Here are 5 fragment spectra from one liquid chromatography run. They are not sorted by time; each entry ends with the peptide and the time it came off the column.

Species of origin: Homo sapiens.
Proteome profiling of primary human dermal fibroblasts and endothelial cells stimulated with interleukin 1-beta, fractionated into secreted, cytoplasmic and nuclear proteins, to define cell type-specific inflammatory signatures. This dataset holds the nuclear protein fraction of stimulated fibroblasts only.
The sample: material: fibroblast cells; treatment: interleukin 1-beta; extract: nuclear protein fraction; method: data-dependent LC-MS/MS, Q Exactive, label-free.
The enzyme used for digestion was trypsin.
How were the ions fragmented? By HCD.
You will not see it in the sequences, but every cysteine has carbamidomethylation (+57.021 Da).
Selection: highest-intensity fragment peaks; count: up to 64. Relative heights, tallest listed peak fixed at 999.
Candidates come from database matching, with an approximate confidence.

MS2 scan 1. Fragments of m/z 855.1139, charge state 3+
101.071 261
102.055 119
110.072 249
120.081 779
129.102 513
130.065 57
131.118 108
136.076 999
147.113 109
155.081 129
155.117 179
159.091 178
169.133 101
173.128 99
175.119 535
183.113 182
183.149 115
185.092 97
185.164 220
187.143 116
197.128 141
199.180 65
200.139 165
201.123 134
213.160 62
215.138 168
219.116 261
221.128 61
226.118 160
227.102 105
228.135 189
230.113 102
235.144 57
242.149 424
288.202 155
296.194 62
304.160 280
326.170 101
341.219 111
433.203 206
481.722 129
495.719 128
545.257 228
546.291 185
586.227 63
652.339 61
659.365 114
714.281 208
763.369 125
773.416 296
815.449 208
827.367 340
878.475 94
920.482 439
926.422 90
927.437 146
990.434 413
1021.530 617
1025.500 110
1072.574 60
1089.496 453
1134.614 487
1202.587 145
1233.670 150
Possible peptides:
#1 TEM[Oxidation]AHQLYVLQVLTFNLLEER | 99%
Annotation:
101.071 261 immonium Q
102.055 119 immonium E
110.072 249 immonium H
120.081 779 immonium F
129.102 513 ?
130.065 57 ?
131.118 108 ?
136.076 999 immonium Y
147.113 109 ?
155.081 129 ?
155.117 179 ?
159.091 178 ?
169.133 101 ?
173.128 99 ?
175.119 535 y1
183.113 182 ?
183.149 115 ?
185.092 97 ?
185.164 220 internal-VL-CO
187.143 116 internal-LT-CO
197.128 141 internal-LT-H2O
199.180 65 ?
200.139 165 internal-QV-CO
201.123 134 ?
213.160 62 internal-VL
215.138 168 internal-LT
219.116 261 ?
221.128 61 ?
226.118 160 ?
227.102 105 ?
228.135 189 internal-QV
230.113 102 ?
235.144 57 ?
242.149 424 internal-QL
288.202 155 ?
296.194 62 ?
304.160 280 y2
326.170 101 ?
341.219 111 internal-VLQ
433.203 206 y3
481.722 129 ?
495.719 128 b8++
545.257 228 b9++
546.291 185 y4
586.227 63 b5
652.339 61 ?
659.365 114 y5
714.281 208 b6
763.369 125 b7-CH4SO
773.416 296 y6
815.449 208 ?
827.367 340 b7
878.475 94 ?
920.482 439 y7
926.422 90 ?
927.437 146 ?
990.434 413 b8
1021.530 617 y8
1025.500 110 b9-CH4SO
1072.574 60 ?
1089.496 453 b9
1134.614 487 y9
1202.587 145 b10
1233.670 150 y10
Elution time: 230.8 minutes

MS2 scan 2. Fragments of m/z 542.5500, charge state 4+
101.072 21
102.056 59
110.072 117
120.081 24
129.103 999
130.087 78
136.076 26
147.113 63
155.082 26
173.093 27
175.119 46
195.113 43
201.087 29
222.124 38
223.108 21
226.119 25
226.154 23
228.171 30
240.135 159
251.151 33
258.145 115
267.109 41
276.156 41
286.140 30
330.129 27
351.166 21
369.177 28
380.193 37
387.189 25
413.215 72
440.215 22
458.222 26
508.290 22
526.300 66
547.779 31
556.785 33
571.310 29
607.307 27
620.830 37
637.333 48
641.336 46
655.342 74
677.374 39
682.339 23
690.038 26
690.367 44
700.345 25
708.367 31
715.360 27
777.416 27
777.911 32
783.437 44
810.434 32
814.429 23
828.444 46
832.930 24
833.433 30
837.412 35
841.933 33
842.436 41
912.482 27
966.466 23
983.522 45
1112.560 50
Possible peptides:
#1 VKEKEAELKEAEKELHEK | 90%
Annotation:
101.072 21 ?
102.056 59 immonium E
110.072 117 immonium H
120.081 24 ?
129.103 999 y1-H2O
130.087 78 y1-NH3
136.076 26 ?
147.113 63 y1
155.082 26 ?
173.093 27 ?
175.119 46 ?
195.113 43 ?
201.087 29 ?
222.124 38 ?
223.108 21 ?
226.119 25 ?
226.154 23 ?
228.171 30 b2
240.135 159 ?
251.151 33 ?
258.145 115 y2-H2O
267.109 41 ?
276.156 41 y2
286.140 30 ?
330.129 27 internal-EAE
351.166 21 ?
369.177 28 internal-EKE-H2O
380.193 37 internal-ELH
387.189 25 internal-EKE
413.215 72 y3
440.215 22 ?
458.222 26 ?
508.290 22 y4-H2O
526.300 66 y4
547.779 31 y9-H2O++
556.785 33 y9++
571.310 29 ?
607.307 27 ?
620.830 37 y10++
637.333 48 y5-H2O
641.336 46 ?
655.342 74 y5
677.374 39 y11++
682.339 23 ?
690.038 26 y17+++
690.367 44 y17+++ isotope
700.345 25 ?
708.367 31 ?
715.360 27 ?
777.416 27 y13++
777.911 32 y13++ isotope
783.437 44 y6
810.434 32 ?
814.429 23 b7
828.444 46 ?
832.930 24 y14-H2O++
833.433 30 y14-H2O++ isotope
837.412 35 ?
841.933 33 y14++
842.436 41 y14++ isotope
912.482 27 y7
966.466 23 ?
983.522 45 y8
1112.560 50 y9
Elution time: 6.5 minutes

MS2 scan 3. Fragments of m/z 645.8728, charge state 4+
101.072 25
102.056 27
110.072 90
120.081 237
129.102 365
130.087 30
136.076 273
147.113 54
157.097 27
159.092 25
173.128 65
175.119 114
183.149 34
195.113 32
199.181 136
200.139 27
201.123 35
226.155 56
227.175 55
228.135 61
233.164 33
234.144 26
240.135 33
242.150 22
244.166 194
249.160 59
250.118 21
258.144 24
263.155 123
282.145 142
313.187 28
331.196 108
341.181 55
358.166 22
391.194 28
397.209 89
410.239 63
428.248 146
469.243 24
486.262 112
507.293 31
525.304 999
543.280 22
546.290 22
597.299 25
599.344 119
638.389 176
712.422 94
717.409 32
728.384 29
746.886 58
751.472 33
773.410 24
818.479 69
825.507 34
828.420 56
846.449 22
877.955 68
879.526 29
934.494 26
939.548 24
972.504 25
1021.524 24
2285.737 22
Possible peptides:
#1 ILKEDILNYLEKQTGAILPPSPK | 99%
Annotation:
101.072 25 immonium Q
102.056 27 immonium E
110.072 90 ?
120.081 237 ?
129.102 365 y1-H2O
130.087 30 y1-NH3
136.076 273 immonium Y
147.113 54 y1
157.097 27 y3-H2O++
159.092 25 ?
173.128 65 ?
175.119 114 ?
183.149 34 ?
195.113 32 internal-PP
199.181 136 a2
200.139 27 internal-LN-CO
201.123 35 ?
226.155 56 y2-H2O
227.175 55 b2
228.135 61 internal-LN
233.164 33 ?
234.144 26 b4-NH3++
240.135 33 internal-KE-H2O
242.150 22 internal-GAI
244.166 194 y2
249.160 59 ?
250.118 21 ?
258.144 24 internal-KE
263.155 123 y5++
282.145 142 internal-PPS
313.187 28 y3-H2O
331.196 108 y3
341.181 55 ?
358.166 22 ?
391.194 28 internal-LNY
397.209 89 ?
410.239 63 y4-H2O
428.248 146 y4
469.243 24 ?
486.262 112 ?
507.293 31 y5-H2O
525.304 999 y5
543.280 22 ?
546.290 22 ?
597.299 25 ?
599.344 119 b5
638.389 176 y6
712.422 94 b6
717.409 32 ?
728.384 29 ?
746.886 58 ?
751.472 33 y7
773.410 24 ?
818.479 69 ?
825.507 34 b7
828.420 56 ?
846.449 22 ?
877.955 68 ?
879.526 29 y9
934.494 26 ?
939.548 24 b8
972.504 25 ?
1021.524 24 ?
2285.737 22 ?
Elution time: 207.9 minutes

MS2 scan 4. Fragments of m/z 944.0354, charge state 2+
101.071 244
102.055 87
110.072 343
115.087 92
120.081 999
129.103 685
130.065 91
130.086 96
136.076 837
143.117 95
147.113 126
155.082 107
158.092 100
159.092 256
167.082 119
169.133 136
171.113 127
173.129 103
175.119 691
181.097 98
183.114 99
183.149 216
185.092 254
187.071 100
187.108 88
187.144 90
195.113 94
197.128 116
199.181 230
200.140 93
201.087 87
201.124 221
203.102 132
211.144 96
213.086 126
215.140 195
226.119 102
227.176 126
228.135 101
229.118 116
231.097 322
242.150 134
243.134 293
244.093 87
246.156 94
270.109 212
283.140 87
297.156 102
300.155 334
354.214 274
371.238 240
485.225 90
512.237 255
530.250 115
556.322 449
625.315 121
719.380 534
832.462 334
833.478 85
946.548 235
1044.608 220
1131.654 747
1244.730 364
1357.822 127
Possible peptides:
#1 TEGELLLSVLLYGQPVR | 99%
Annotation:
101.071 244 immonium Q
102.055 87 immonium E
110.072 343 ?
115.087 92 ?
120.081 999 ?
129.103 685 ?
130.065 91 ?
130.086 96 ?
136.076 837 immonium Y
143.117 95 ?
147.113 126 ?
155.082 107 ?
158.092 100 y1-NH3
159.092 256 ?
167.082 119 ?
169.133 136 internal-PV-CO
171.113 127 ?
173.129 103 internal-LS-CO
175.119 691 y1
181.097 98 ?
183.114 99 internal-LS-H2O
183.149 216 ?
185.092 254 ?
187.071 100 internal-EG
187.108 88 internal-SV
187.144 90 ?
195.113 94 ?
197.128 116 internal-PV
199.181 230 internal-LL-CO
200.140 93 ?
201.087 87 ?
201.124 221 internal-LS
203.102 132 a2
211.144 96 ?
213.086 126 b2-H2O
215.140 195 internal-EL-CO
226.119 102 internal-QP
227.176 126 internal-LL
228.135 101 ?
229.118 116 ?
231.097 322 b2
242.150 134 ?
243.134 293 internal-EL
244.093 87 ?
246.156 94 ?
270.109 212 b3-H2O
283.140 87 internal-GQP
297.156 102 ?
300.155 334 internal-GEL
354.214 274 y3-NH3
371.238 240 y3
485.225 90 ?
512.237 255 b5-H2O
530.250 115 b5
556.322 449 y5
625.315 121 b6-H2O
719.380 534 y6
832.462 334 y7
833.478 85 ?
946.548 235 ?
1044.608 220 y9
1131.654 747 y10
1244.730 364 y11
1357.822 127 y12
Elution time: 232.8 minutes

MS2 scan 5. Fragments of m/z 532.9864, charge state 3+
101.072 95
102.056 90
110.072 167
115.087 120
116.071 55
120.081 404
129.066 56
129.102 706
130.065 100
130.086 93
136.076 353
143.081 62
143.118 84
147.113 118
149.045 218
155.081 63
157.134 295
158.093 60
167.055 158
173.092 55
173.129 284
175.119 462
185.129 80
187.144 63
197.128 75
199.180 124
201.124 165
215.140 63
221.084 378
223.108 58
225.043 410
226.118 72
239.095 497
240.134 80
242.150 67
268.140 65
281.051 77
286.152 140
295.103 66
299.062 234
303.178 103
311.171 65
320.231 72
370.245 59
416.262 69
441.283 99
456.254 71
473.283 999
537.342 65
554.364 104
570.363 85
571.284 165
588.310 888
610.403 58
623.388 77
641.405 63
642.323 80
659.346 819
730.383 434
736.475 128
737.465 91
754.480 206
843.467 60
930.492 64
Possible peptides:
#1 ALKQLLSLAAN[Deamidated]GIQR | 99%
Annotation:
101.072 95 immonium Q
102.056 90 ?
110.072 167 ?
115.087 120 internal-AA-CO
116.071 55 ?
120.081 404 ?
129.066 56 ?
129.102 706 ?
130.065 100 ?
130.086 93 ?
136.076 353 ?
143.081 62 internal-AA
143.118 84 ?
147.113 118 ?
149.045 218 ?
155.081 63 ?
157.134 295 a2
158.093 60 y1-NH3
167.055 158 ?
173.092 55 ?
173.129 284 internal-LS-CO
175.119 462 y1
185.129 80 b2
187.144 63 ?
197.128 75 ?
199.180 124 ?
201.124 165 internal-LS
215.140 63 ?
221.084 378 ?
223.108 58 ?
225.043 410 ?
226.118 72 ?
239.095 497 ?
240.134 80 ?
242.150 67 internal-QL
268.140 65 ?
281.051 77 ?
286.152 140 y2-NH3
295.103 66 ?
299.062 234 ?
303.178 103 y2
311.171 65 ?
320.231 72 ?
370.245 59 internal-LKQ
416.262 69 y3
441.283 99 b4
456.254 71 y4-NH3
473.283 999 y4
537.342 65 b5-NH3
554.364 104 b5
570.363 85 ?
571.284 165 y5-NH3
588.310 888 y5
610.403 58 ?
623.388 77 ?
641.405 63 ?
642.323 80 y6-NH3
659.346 819 y6
730.383 434 y7
736.475 128 b7-H2O
737.465 91 ?
754.480 206 b7
843.467 60 y8
930.492 64 y9
Elution time: 126.6 minutes